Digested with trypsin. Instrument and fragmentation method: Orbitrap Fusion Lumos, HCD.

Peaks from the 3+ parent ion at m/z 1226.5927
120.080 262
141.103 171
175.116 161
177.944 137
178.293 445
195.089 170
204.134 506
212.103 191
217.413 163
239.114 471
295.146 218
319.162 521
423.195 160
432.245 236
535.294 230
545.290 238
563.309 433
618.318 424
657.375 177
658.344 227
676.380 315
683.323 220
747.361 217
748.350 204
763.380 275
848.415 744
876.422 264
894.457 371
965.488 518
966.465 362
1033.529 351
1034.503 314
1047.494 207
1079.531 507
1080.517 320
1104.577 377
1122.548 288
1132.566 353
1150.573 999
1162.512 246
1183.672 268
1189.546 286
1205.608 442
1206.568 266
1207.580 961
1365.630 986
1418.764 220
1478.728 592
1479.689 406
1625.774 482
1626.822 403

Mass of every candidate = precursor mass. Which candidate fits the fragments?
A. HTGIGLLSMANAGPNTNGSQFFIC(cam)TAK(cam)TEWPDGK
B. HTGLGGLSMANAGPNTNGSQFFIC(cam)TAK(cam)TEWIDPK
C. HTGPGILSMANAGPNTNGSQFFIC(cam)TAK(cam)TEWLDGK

Which one? C, HTGPGILSMANAGPNTNGSQFFIC(cam)TAK(cam)TEWLDGK.

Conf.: 90%
Identified fragments: 120.080 (imm F), 204.134 (y_2), 212.103 (PN internal), 239.114 (b_2), 295.146 (FF internal), 319.162 (y_3), 432.245 (y_4), 545.290 (b_6-18), 618.318 (y_5), 676.380 (b_7), 683.323 (y_11^2), 747.361 (y_6), 848.415 (y_7), 894.457 (b_9), 965.488 (b_10), 1033.529 (y_8), 1079.531 (b_11), 1104.577 (y_9), 1132.566 (b_12-18), 1150.573 (b_12), 1205.608 (y_10), 1207.580 (b_13), 1365.630 (y_11), 1478.728 (y_12), 1625.774 (y_13)